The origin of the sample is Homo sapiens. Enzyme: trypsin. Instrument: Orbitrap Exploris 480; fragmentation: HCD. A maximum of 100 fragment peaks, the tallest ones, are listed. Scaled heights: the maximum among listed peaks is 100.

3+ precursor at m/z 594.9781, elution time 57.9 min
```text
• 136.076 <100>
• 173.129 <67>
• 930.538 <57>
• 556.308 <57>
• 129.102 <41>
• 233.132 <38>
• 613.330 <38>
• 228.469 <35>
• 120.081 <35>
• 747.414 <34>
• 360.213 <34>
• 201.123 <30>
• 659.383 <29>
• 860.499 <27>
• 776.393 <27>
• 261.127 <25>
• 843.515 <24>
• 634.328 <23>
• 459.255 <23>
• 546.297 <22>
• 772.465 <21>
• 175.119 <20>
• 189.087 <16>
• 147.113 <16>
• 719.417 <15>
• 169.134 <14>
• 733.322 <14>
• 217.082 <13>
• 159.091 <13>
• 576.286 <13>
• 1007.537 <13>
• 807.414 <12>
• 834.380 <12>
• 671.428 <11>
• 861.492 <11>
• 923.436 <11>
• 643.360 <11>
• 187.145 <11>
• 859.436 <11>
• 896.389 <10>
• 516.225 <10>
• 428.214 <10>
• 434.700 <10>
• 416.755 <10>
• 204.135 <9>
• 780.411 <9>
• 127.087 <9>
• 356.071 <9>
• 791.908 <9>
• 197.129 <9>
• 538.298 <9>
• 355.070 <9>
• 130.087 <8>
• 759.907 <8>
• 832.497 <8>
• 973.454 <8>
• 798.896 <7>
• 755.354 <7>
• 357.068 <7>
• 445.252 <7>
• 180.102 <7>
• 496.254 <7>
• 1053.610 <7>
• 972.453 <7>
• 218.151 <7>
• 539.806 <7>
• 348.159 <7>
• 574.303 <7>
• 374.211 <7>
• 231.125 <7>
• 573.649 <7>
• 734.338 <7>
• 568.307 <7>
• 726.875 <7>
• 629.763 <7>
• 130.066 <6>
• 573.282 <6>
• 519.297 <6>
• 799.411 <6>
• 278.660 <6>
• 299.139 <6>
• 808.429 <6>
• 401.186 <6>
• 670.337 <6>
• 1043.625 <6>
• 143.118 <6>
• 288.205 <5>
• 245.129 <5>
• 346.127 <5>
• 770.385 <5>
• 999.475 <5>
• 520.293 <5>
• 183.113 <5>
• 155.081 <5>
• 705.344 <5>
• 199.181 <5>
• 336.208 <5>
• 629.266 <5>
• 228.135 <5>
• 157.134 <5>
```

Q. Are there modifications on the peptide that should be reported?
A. Yes, it has oxidation on M8.

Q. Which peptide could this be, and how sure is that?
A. {"SLYRNILM(ox)YGPPGTGK": "confident, 99%"}

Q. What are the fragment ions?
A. 129.10 (y1-18); 130.09 (y1-17); 136.08 (imm Y); 147.11 (y1); 173.13 (a2); 183.11 (b2-18); 201.12 (b2); 204.14 (y2); 278.66 (y6^2+); 374.21 (b6^2+); 459.26 (y5); 520.29 (b4); 538.30 (y6-18); 556.31 (y6); 573.65 (prec-64^3+); 613.33 (y7); 634.33 (b5); 719.42 (a6); 747.41 (b6); 759.91 (y14-64^2+); 776.39 (y8); 791.91 (y14^2+); 859.44 (y9-64); 860.50 (b7); 923.44 (y9); 1007.54 (b8)
Probably mixed in: M(ox)LSALLTGVNR/2 at m/z 595.83, with 175.12 (y1); 261.13 (b2); 348.16 (b3); 445.25 (y4); 546.30 (y5); 659.38 (y6); 772.47 (y7); 930.54 (y9); 1043.63 (y10)